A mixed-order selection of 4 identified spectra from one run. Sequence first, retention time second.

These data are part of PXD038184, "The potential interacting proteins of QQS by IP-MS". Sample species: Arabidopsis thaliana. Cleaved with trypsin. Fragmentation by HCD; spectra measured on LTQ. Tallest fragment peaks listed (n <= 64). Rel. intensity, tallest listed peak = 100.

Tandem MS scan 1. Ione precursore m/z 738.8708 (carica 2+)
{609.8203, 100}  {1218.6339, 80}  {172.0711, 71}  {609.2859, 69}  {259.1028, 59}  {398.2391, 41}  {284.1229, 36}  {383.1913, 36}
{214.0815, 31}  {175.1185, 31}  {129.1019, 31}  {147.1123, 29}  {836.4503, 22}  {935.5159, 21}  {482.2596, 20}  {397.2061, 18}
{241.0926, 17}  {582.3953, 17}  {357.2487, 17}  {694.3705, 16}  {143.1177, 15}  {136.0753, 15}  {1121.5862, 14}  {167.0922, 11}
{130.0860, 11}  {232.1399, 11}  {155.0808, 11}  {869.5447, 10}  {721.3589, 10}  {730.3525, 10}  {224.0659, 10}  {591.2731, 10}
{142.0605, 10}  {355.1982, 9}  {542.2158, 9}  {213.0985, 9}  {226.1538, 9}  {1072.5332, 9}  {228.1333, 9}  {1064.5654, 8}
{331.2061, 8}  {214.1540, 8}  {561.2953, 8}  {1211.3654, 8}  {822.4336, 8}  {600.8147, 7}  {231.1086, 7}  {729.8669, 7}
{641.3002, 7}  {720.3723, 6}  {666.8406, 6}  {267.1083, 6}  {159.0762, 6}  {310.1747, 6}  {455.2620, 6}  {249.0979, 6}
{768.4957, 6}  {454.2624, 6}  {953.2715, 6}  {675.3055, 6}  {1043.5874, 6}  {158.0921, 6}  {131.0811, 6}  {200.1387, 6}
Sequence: [+57.0215]-SNPGEVVKPDSYK (prob. 0.85)
Peak labels:
{609.8203, 100} [y11++]  {1218.6339, 80} [y11+]  {172.0711, 71} [?]  {609.2859, 69} [y5+]  {259.1028, 59} [b2+]  {398.2391, 41} [?]  {284.1229, 36} [internal PGE]  {383.1913, 36} [internal PGEV]
{214.0815, 31} [?]  {175.1185, 31} [?]  {129.1019, 31} [y1-H2O+]  {147.1123, 29} [y1+]  {836.4503, 22} [y7+]  {935.5159, 21} [y8+]  {482.2596, 20} [internal PGEVV]  {397.2061, 18} [y3+]
{241.0926, 17} [b2-H2O+]  {582.3953, 17} [?]  {357.2487, 17} [?]  {694.3705, 16} [?]  {143.1177, 15} [?]  {136.0753, 15} [imm. Y]  {1121.5862, 14} [y10+]  {167.0922, 11} [?]
{130.0860, 11} [y1-NH3+]  {232.1399, 11} [?]  {155.0808, 11} [internal PG]  {869.5447, 10} [?]  {721.3589, 10} [?]  {730.3525, 10} [parent-NH3++]  {224.0659, 10} [?]  {591.2731, 10} [y5-H2O+]
{142.0605, 10} [?]  {355.1982, 9} [?]  {542.2158, 9} [b5+]  {213.0985, 9} [?]  {226.1538, 9} [internal KP]  {1072.5332, 9} [?]  {228.1333, 9} [?]  {1064.5654, 8} [y9+]
{331.2061, 8} [?]  {214.1540, 8} [?]  {561.2953, 8} [y10++]  {1211.3654, 8} [?]  {822.4336, 8} [?]  {600.8147, 7} [y11-H2O++]  {231.1086, 7} [a2+]  {729.8669, 7} [parent-H2O++]
{641.3002, 7} [?]  {720.3723, 6} [?]  {666.8406, 6} [y12++]  {267.1083, 6} [?]  {159.0762, 6} [?]  {310.1747, 6} [y2+]  {455.2620, 6} [?]  {249.0979, 6} [?]
{768.4957, 6} [?]  {454.2624, 6} [?]  {953.2715, 6} [?]  {675.3055, 6} [?]  {1043.5874, 6} [?]  {158.0921, 6} [?]  {131.0811, 6} [?]  {200.1387, 6} [?]
Retention time: 12.3 min

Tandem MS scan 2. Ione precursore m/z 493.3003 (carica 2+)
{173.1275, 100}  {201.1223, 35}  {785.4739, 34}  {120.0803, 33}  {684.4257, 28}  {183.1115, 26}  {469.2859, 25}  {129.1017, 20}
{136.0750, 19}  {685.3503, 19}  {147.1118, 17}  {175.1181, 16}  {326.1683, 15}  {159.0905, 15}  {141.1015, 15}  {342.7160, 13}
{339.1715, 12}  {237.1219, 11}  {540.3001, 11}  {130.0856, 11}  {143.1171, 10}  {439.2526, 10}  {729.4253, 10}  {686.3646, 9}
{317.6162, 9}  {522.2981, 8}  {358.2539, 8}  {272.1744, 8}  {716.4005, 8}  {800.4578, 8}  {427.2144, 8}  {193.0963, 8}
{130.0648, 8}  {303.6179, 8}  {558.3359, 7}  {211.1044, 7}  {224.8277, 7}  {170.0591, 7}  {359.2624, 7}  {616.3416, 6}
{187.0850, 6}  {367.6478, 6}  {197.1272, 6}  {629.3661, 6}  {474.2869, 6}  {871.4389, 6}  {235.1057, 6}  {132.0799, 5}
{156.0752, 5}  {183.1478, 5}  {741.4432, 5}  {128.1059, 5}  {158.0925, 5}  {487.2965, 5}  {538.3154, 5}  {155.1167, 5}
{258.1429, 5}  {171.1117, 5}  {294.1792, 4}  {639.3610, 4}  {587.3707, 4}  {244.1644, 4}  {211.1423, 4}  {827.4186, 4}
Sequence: TVTPLDLVK (prob. 0.99)
Peak labels:
{173.1275, 100} [a2+]  {201.1223, 35} [b2+]  {785.4739, 34} [y7+]  {120.0803, 33} [?]  {684.4257, 28} [y6+]  {183.1115, 26} [b2-H2O+]  {469.2859, 25} [?]  {129.1017, 20} [y1-H2O+]
{136.0750, 19} [?]  {685.3503, 19} [?]  {147.1118, 17} [y1+]  {175.1181, 16} [?]  {326.1683, 15} [internal PLD]  {159.0905, 15} [?]  {141.1015, 15} [?]  {342.7160, 13} [y6++]
{339.1715, 12} [?]  {237.1219, 11} [?]  {540.3001, 11} [?]  {130.0856, 11} [y1-NH3+]  {143.1171, 10} [?]  {439.2526, 10} [internal PLDL]  {729.4253, 10} [?]  {686.3646, 9} [?]
{317.6162, 9} [?]  {522.2981, 8} [?]  {358.2539, 8} [?]  {272.1744, 8} [?]  {716.4005, 8} [?]  {800.4578, 8} [?]  {427.2144, 8} [internal TPLD]  {193.0963, 8} [?]
{130.0648, 8} [?]  {303.6179, 8} [?]  {558.3359, 7} [?]  {211.1044, 7} [?]  {224.8277, 7} [?]  {170.0591, 7} [?]  {359.2624, 7} [y3+]  {616.3416, 6} [?]
{187.0850, 6} [?]  {367.6478, 6} [?]  {197.1272, 6} [?]  {629.3661, 6} [?]  {474.2869, 6} [y4+]  {871.4389, 6} [?]  {235.1057, 6} [?]  {132.0799, 5} [?]
{156.0752, 5} [?]  {183.1478, 5} [?]  {741.4432, 5} [?]  {128.1059, 5} [?]  {158.0925, 5} [?]  {487.2965, 5} [?]  {538.3154, 5} [?]  {155.1167, 5} [?]
{258.1429, 5} [?]  {171.1117, 5} [?]  {294.1792, 4} [?]  {639.3610, 4} [?]  {587.3707, 4} [y5+]  {244.1644, 4} [?]  {211.1423, 4} [?]  {827.4186, 4} [?]
Retention time: 23.9 min

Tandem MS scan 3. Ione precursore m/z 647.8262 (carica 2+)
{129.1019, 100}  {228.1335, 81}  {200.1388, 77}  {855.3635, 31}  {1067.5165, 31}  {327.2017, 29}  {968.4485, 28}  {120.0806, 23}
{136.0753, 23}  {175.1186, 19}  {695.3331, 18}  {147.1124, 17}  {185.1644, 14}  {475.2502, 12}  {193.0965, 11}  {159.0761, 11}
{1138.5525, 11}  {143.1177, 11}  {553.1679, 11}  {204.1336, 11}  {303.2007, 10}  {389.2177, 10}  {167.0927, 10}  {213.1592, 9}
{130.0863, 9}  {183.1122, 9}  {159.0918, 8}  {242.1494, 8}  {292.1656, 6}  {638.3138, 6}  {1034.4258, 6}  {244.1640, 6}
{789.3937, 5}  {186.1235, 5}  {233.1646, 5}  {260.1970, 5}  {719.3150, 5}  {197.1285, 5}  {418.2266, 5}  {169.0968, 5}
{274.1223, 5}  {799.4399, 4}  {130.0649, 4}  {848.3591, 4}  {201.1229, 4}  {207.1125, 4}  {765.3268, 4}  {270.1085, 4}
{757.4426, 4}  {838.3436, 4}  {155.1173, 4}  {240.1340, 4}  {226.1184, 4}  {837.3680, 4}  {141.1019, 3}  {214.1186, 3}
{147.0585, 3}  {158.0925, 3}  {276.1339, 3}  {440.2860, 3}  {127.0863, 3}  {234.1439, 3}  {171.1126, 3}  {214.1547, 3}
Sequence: [+57.0215]-VAVIC[+57.0215]GYGDVGK (prob. 0.85)
Peak labels:
{129.1019, 100} [a1+]  {228.1335, 81} [b2+]  {200.1388, 77} [a2+]  {855.3635, 31} [y8+]  {1067.5165, 31} [y10+]  {327.2017, 29} [b3+]  {968.4485, 28} [y9+]  {120.0806, 23} [?]
{136.0753, 23} [imm. Y]  {175.1186, 19} [?]  {695.3331, 18} [y7+]  {147.1124, 17} [y1+]  {185.1644, 14} [internal VI-CO]  {475.2502, 12} [y5+]  {193.0965, 11} [?]  {159.0761, 11} [?]
{1138.5525, 11} [y11+]  {143.1177, 11} [internal AV-CO]  {553.1679, 11} [?]  {204.1336, 11} [y2+]  {303.2007, 10} [y3+]  {389.2177, 10} [?]  {167.0927, 10} [?]  {213.1592, 9} [internal VI]
{130.0863, 9} [y1-NH3+]  {183.1122, 9} [?]  {159.0918, 8} [?]  {242.1494, 8} [?]  {292.1656, 6} [?]  {638.3138, 6} [y6+]  {1034.4258, 6} [?]  {244.1640, 6} [?]
{789.3937, 5} [?]  {186.1235, 5} [y2-H2O+]  {233.1646, 5} [?]  {260.1970, 5} [?]  {719.3150, 5} [?]  {197.1285, 5} [?]  {418.2266, 5} [y4+]  {169.0968, 5} [?]
{274.1223, 5} [internal IC[+57.0215]]  {799.4399, 4} [?]  {130.0649, 4} [?]  {848.3591, 4} [?]  {201.1229, 4} [?]  {207.1125, 4} [?]  {765.3268, 4} [?]  {270.1085, 4} [?]
{757.4426, 4} [?]  {838.3436, 4} [y8-NH3+]  {155.1173, 4} [?]  {240.1340, 4} [?]  {226.1184, 4} [?]  {837.3680, 4} [?]  {141.1019, 3} [?]  {214.1186, 3} [?]
{147.0585, 3} [?]  {158.0925, 3} [?]  {276.1339, 3} [?]  {440.2860, 3} [b4+]  {127.0863, 3} [?]  {234.1439, 3} [?]  {171.1126, 3} [internal AV]  {214.1547, 3} [?]
Retention time: 18.6 min

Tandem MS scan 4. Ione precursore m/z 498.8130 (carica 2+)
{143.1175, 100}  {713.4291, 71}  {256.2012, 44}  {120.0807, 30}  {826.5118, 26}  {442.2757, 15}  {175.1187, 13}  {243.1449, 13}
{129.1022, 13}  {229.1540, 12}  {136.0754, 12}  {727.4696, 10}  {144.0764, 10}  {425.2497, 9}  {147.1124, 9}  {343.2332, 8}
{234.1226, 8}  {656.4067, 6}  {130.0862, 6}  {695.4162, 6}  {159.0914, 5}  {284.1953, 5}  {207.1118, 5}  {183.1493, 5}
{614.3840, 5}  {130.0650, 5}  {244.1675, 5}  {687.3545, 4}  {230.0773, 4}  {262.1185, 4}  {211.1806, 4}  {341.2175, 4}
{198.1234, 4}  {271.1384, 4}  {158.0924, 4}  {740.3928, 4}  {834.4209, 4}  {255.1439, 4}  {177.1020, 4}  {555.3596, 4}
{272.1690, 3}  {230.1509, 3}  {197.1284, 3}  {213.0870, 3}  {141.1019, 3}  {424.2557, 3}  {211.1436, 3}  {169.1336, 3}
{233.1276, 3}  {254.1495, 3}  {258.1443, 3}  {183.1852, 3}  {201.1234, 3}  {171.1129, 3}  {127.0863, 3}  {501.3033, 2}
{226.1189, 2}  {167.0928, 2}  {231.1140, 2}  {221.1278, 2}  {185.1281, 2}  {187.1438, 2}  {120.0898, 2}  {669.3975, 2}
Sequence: [+57.0215]-ILGTIPLGR (prob. 0.85)
Peak labels:
{143.1175, 100} [a1+]  {713.4291, 71} [y7+]  {256.2012, 44} [a2+]  {120.0807, 30} [?]  {826.5118, 26} [y8+]  {442.2757, 15} [y4+]  {175.1187, 13} [y1+]  {243.1449, 13} [?]
{129.1022, 13} [?]  {229.1540, 12} [?]  {136.0754, 12} [?]  {727.4696, 10} [?]  {144.0764, 10} [?]  {425.2497, 9} [y4-NH3+]  {147.1124, 9} [?]  {343.2332, 8} [?]
{234.1226, 8} [?]  {656.4067, 6} [y6+]  {130.0862, 6} [?]  {695.4162, 6} [y7-H2O+]  {159.0914, 5} [?]  {284.1953, 5} [b2+]  {207.1118, 5} [?]  {183.1493, 5} [internal IP-CO]
{614.3840, 5} [?]  {130.0650, 5} [?]  {244.1675, 5} [?]  {687.3545, 4} [?]  {230.0773, 4} [?]  {262.1185, 4} [?]  {211.1806, 4} [?]  {341.2175, 4} [b3+]
{198.1234, 4} [?]  {271.1384, 4} [?]  {158.0924, 4} [y1-NH3+]  {740.3928, 4} [?]  {834.4209, 4} [?]  {255.1439, 4} [?]  {177.1020, 4} [?]  {555.3596, 4} [?]
{272.1690, 3} [?]  {230.1509, 3} [?]  {197.1284, 3} [?]  {213.0870, 3} [?]  {141.1019, 3} [?]  {424.2557, 3} [b4-H2O+]  {211.1436, 3} [internal IP]  {169.1336, 3} [?]
{233.1276, 3} [?]  {254.1495, 3} [?]  {258.1443, 3} [?]  {183.1852, 3} [?]  {201.1234, 3} [?]  {171.1129, 3} [b1+]  {127.0863, 3} [?]  {501.3033, 2} [?]
{226.1189, 2} [?]  {167.0928, 2} [?]  {231.1140, 2} [?]  {221.1278, 2} [?]  {185.1281, 2} [?]  {187.1438, 2} [?]  {120.0898, 2} [?]  {669.3975, 2} [?]
Retention time: 24.4 min